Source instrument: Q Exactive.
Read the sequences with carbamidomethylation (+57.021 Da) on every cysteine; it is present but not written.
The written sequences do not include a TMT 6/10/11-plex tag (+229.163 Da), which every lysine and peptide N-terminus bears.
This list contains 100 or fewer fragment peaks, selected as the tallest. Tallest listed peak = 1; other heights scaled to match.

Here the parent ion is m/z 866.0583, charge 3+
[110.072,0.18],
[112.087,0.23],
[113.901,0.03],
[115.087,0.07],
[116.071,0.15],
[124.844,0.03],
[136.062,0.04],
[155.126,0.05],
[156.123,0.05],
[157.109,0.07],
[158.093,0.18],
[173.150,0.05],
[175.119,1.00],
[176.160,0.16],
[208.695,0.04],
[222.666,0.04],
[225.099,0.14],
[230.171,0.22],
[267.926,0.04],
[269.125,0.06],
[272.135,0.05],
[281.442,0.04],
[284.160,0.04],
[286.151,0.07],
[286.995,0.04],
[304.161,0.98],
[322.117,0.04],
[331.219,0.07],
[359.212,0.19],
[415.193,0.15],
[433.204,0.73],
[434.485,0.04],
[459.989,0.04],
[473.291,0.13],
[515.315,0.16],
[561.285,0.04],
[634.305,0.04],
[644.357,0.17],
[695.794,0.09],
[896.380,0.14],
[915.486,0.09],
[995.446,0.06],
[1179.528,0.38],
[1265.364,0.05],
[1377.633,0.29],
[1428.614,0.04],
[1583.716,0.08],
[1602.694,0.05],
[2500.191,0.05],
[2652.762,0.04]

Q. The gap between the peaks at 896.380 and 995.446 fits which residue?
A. A gap of 99.066 fits valine (V), residue mass 99.068.

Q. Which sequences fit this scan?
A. {"ERERDHS[Phospho]PTPSVFNSDEER": "99%"}

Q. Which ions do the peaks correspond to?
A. 110.072 -> immonium H, 112.087 -> immonium R-NH3, 157.109 -> y1-H2O, 158.093 -> y1-NH3, 175.119 -> y1, 230.171 -> cleaved tag, 272.135 -> int RD, 284.160 -> int PSV, 286.151 -> y2-H2O, 304.161 -> y2, 331.219 -> a1, 359.212 -> b1, 415.193 -> y3-H2O, 433.204 -> y3, 515.315 -> b2, 561.285 -> b7-H3PO4++, 644.357 -> b3, 896.380 -> y7, 915.486 -> b5, 995.446 -> y8, 1179.528 -> y10, 1377.633 -> y12, 1583.716 -> b11-H2O

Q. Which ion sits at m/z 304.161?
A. m/z 304.161 corresponds to y2, i.e. the last 2 residues (ER), charge 1+.

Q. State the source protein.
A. Pre-mRNA 3'-end-processing factor FIP1 (FIP1L1, Q6UN15), residues 486 to 504.

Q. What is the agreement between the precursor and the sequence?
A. Theoretical m/z = 866.0591, thus error = -0.9 ppm.

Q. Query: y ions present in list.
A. y1, y2, y3, y7, y8, y10 and y12.